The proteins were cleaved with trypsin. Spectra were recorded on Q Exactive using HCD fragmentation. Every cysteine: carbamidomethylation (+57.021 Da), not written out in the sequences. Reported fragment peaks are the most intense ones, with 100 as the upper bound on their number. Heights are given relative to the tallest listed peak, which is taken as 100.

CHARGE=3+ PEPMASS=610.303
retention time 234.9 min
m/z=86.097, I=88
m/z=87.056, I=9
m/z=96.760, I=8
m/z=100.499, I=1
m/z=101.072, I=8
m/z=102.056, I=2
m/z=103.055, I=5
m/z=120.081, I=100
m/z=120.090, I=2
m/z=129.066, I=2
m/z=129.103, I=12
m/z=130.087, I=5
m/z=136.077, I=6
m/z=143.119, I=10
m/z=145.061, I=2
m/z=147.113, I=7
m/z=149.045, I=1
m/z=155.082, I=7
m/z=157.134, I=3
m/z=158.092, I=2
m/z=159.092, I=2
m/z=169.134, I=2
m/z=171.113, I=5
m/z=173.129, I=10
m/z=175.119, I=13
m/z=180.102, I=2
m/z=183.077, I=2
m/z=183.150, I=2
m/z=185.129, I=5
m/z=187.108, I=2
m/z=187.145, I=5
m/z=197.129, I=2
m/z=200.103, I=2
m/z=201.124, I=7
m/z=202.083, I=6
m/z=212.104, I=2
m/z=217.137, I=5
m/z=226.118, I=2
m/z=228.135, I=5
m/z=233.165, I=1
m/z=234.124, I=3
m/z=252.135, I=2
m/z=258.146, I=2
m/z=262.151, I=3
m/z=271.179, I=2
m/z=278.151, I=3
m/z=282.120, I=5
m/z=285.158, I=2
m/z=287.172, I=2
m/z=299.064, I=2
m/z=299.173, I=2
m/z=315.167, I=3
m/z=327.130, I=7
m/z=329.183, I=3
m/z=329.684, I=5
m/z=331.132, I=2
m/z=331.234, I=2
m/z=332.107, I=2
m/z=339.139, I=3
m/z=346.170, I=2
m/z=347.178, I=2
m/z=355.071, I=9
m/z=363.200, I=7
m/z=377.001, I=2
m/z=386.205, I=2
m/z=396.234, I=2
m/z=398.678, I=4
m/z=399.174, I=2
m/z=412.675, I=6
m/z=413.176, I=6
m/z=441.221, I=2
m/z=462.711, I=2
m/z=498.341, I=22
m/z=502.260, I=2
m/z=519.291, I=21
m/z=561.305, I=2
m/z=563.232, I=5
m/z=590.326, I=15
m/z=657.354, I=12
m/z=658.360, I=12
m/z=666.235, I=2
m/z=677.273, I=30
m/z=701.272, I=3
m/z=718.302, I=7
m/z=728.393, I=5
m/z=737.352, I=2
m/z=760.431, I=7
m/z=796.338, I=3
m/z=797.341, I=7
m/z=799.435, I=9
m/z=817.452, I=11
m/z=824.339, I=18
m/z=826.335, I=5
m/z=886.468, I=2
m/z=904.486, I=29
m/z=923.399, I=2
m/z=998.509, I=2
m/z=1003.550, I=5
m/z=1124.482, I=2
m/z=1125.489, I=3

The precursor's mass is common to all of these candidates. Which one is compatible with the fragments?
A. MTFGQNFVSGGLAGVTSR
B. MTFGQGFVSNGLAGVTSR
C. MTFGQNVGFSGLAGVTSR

(A)

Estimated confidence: confident
Assigned peaks:
immonium L/I 86.097
immonium N 87.056
immonium Q 101.072
immonium F 120.081
internal AG 129.066
internal GL-CO 143.119
internal SG 145.061
internal LA-CO 157.134
y1-NH3 158.092
internal GL 171.113
internal VT-CO 173.129
y1 175.119
internal LA 185.129
internal VS 187.108
internal VT 201.124
internal SGG 202.083
internal GGL 228.135
internal GVT 258.146
y2 262.151
internal GGLA 299.173
internal SGGL 315.167
internal AGVT 329.183
y3-NH3 346.170
y3 363.200
y5-NH3 502.260
y5 519.291
y6 590.326
y8 760.431
y9-H2O 799.435
y9 817.452
y10-H2O 886.468
y10 904.486
y11 1003.550